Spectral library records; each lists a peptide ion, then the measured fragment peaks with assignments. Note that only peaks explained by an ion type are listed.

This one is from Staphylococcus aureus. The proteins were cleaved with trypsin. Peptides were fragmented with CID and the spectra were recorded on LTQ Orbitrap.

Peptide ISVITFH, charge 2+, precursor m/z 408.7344
173.129 112 a2
201.124 339 b2
282.182 274 b3-18
300.193 77 b3
303.145 66 y2
308.677 75 y5(2+)
399.729 290 parent-18(2+)
517.277 486 y4
616.345 999 y5
703.377 296 y6
ID confidence: 0.90